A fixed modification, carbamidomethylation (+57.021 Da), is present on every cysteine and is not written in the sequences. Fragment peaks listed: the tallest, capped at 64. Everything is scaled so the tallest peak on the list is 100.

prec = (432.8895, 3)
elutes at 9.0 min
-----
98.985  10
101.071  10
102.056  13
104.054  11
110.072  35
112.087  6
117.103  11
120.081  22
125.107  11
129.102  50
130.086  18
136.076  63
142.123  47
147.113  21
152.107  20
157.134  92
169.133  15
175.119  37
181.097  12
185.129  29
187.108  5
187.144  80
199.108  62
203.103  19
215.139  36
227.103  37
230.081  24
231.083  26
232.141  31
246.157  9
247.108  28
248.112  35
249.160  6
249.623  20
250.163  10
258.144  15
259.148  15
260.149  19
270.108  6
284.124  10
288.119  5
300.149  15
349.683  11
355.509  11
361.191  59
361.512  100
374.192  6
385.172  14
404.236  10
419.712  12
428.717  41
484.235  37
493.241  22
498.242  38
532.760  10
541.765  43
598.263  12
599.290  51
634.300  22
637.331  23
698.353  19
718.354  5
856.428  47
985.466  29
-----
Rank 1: LTPEGTVTHEGR
Chance of being right: 99%
Modifications: none
Molecular formula: C54H89N17O20
Theoretical neutral mass: 1295.6470 Da
Precursor error: -0.2 ppm
Explained intensity: 48%
Cleavages seen: 9 of 11
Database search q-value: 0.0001
From protein: Uncharacterized protein (MXAN_1418, Q1DCE8)
Neutral mass: 1295.647 Da
Fragment ions: 361.512 y10^3+, 187.144 a2, 599.290 y5, 856.428 y8, 541.765 y10^2+, 428.717 y8^2+, 498.242 y4, 175.119 y1, 484.235 y9-H2O^2+, 215.139 b2, 110.072 immonium H, 232.141 y2, 985.466 y9, 493.241 y9^2+, 249.623 y4^2+, 698.353 y6, 258.144 int. GTV, 300.149 y5^2+, 385.172 int. TPEG, 102.056 immonium E, 419.712 y8-H2O^2+, 181.097 y3^2+, 349.683 y6^2+, 284.124 int. PEG, 532.760 y10-H2O^2+, 112.087 immonium R-NH3, 270.108 int. EGT-H2O, 288.119 int. EGT

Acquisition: Organism(s): Myxococcus xanthus DK 1622. Sample conditions: strain: DK1622 derivative. The enzyme used for digestion was trypsin. Instrument used: Q Exactive.